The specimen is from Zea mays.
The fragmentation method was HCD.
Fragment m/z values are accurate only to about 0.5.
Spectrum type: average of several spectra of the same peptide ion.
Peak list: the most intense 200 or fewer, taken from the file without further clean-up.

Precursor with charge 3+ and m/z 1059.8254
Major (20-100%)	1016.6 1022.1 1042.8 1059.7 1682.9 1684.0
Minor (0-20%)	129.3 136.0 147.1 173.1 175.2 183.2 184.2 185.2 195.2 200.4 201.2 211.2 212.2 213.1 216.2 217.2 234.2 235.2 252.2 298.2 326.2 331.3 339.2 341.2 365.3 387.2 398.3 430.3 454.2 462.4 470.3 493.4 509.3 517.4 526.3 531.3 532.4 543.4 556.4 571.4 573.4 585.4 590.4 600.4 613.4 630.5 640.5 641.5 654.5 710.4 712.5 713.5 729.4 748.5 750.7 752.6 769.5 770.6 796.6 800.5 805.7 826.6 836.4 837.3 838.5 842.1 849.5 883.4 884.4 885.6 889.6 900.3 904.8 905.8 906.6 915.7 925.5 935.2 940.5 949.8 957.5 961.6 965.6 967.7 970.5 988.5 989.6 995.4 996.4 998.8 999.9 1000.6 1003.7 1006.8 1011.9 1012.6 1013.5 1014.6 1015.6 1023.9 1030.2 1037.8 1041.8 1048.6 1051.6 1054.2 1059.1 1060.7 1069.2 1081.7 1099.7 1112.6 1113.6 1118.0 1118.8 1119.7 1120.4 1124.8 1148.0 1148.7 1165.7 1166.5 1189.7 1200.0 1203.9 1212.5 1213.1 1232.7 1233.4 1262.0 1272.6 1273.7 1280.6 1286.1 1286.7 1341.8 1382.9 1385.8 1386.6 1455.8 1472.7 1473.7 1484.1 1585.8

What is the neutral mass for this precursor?
3176.454 Da, from (m/z − 1.00728) × 3.

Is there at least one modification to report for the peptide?
Yes, it bears carbamidomethylation on C20.

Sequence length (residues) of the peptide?
It contains 29 residues.

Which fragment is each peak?
m/z 175.2: y1 +R
m/z 526.3: y4 +YMG
m/z 769.5: y6 +QD
m/z 884.4: y7 +D
m/z 1013.5: y8 +E
m/z 1112.6: y9 +V
m/z 1272.6: y10 +C(+57.02)
m/z 1385.8: y11 +L
m/z 1472.7: y12 +S
m/z 1585.8: y13 +I
m/z 1682.9: y14 +P
m/z 842.1: y14^2
m/z 949.8: y16^2 +SK
m/z 1042.8: y18^2 +AD
m/z 1119.7: y20^2 +PG
m/z 1286.1: y23^2 +FEG
m/z 1022.1: y28^3
m/z 212.2: b2 +NP
m/z 883.4: b8
m/z 940.5: b9 +G
m/z 1165.7: b12 +PGA
m/z 748.5: b15^2 +DSK
m/z 509.3: y4-NH3
m/z 195.2: b2-NH3
m/z 252.2: b3-NH3
m/z 462.4: b5-NH3
m/z 590.4: b6-NH3
m/z 1148.0: y21^2 or b22^2
m/z 770.6: y6 M+1
m/z 885.6: y7 M+1
m/z 1014.6: y8 M+1
m/z 1113.6: y9 M+1
m/z 1273.7: y10 M+1
m/z 1386.6: y11 M+1
m/z 1684.0: y14 M+1

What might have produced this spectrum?
1. NPGPLQFEGPGADSKPISLC(+57.02)VEDQDYMGR, probability 99%

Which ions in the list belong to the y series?
y1, y4, y6, y7, y8, y9, y10, y11, y12, y13, y14, y16, y18, y20, y23 and y28.